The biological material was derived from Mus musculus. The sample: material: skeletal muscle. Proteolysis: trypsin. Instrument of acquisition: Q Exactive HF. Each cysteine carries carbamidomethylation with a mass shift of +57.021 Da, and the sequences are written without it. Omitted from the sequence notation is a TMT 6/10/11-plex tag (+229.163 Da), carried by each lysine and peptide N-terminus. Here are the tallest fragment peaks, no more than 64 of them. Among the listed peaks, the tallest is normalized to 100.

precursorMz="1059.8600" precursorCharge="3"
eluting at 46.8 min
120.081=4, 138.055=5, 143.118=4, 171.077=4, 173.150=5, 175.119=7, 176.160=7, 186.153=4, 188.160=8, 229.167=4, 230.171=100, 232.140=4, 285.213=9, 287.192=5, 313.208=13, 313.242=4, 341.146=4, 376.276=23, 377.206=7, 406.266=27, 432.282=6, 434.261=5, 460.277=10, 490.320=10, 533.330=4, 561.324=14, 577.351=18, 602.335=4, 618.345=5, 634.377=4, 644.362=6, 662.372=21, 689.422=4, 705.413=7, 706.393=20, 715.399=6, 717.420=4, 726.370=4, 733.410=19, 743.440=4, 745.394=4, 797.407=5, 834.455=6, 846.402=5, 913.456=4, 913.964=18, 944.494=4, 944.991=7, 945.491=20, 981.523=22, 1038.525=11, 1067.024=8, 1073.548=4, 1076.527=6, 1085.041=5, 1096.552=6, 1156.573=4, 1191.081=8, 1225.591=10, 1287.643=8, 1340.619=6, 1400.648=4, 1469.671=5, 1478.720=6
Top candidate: M(+15.99)FTTAPDQVDKEDEDFQESNK
Probability: 0.99
Could also be: nothing close
Bonds covered: 15 of 20
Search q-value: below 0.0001
Taxon: Mus musculus
Ions assigned:
m/z 376.276: y1
m/z 490.320: y2
m/z 577.351: y3
m/z 706.393: y4
m/z 834.455: y5
m/z 981.523: y6
m/z 1096.552: y7
m/z 1225.591: y8
m/z 1340.619: y9
m/z 1469.671: y10
m/z 913.964: y11(2+)
m/z 1085.041: y14(2+)
m/z 1191.081: y16(2+)
m/z 377.206: b1
m/z 726.370: b4
m/z 797.407: b5
m/z 1076.527: y14-NH3(2+)
m/z 460.277: b2-CH4SO
m/z 561.324: b3-CH4SO
m/z 662.372: b4-CH4SO
m/z 733.410: b5-CH4SO
m/z 945.491: b7-CH4SO
m/z 1073.548: b8-CH4SO
m/z 1287.643: b10-CH4SO
m/z 1038.525: precursor-CH4SO(3+)
m/z 341.146: PDQ internal
m/z 602.335: DKE internal
m/z 120.081: imm(F)
m/z 230.171: whole tag